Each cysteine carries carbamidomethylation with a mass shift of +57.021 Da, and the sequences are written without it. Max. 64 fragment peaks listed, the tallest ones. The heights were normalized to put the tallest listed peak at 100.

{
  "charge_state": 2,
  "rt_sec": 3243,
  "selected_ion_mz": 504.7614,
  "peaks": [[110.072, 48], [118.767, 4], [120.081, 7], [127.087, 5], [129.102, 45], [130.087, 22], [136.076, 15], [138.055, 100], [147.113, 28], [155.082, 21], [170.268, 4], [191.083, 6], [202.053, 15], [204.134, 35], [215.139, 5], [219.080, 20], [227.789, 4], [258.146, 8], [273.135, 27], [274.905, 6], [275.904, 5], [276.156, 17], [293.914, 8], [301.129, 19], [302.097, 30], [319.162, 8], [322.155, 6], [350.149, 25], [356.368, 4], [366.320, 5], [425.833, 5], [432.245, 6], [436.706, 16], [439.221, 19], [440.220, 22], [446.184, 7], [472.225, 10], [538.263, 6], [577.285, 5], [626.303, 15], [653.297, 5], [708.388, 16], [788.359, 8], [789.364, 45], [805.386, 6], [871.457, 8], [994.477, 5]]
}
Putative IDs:
1. HYYLLDGK [firm]
Mods: none
Mass error: +0.6 ppm
Backbone bonds with an ion: 6 of 7
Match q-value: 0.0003
Protein match: Early nodulin-like protein 17 (ENODL17, Q39131)
Position in protein: 105-112
Protein's organism: Arabidopsis thaliana
Order not fixed by the main ion series: Y3-L4
Peak assignments: 110.072 is H immonium | 129.102 is y1-H2O | 130.087 is y1-NH3 | 136.076 is Y immonium | 147.113 is y1 | 204.134 is y2 | 273.135 is a2 | 301.129 is b2 | 319.162 is y3 | 432.245 is y4 | 440.220 is int(YYL) | 446.184 is b3-H2O | 708.388 is y6 | 805.386 is b6 | 871.457 is y7

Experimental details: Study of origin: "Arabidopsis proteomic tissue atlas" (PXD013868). Species sampled: Arabidopsis thaliana. Conditions of this sample: strain: Columbia-0; genotype: wild type. Protease for the digest: trypsin. Acquisition details: instrument Q Exactive HF, fragmentation HCD.